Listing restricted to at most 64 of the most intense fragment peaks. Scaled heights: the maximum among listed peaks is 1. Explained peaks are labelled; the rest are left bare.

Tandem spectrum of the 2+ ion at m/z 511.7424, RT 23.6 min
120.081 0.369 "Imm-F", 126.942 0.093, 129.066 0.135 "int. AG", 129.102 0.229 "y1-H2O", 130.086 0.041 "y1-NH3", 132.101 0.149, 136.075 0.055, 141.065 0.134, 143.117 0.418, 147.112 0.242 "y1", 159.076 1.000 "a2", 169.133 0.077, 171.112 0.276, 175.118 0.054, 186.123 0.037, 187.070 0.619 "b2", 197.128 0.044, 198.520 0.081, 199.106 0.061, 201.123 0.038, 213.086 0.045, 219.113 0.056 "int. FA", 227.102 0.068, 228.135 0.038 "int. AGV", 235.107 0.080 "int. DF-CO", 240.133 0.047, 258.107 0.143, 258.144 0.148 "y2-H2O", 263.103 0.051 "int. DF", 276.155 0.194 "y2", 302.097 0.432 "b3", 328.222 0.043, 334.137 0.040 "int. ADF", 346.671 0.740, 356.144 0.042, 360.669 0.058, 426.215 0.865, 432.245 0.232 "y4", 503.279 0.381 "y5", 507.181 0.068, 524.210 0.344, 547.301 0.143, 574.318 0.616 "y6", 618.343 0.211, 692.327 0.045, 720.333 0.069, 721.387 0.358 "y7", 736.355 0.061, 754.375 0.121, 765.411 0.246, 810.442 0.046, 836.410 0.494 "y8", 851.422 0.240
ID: DADFAAGVEK (very high, 99%)
Modifications: none
Mass error: -1.4 ppm
Matched intensity: 53%
Bonds covered: 7 of 9
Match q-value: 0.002
Measured neutral mass: 1021.470 Da
Order taken from the database: D1-A2, G7-V8

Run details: Digestion: trypsin. Fragmentation type: HCD.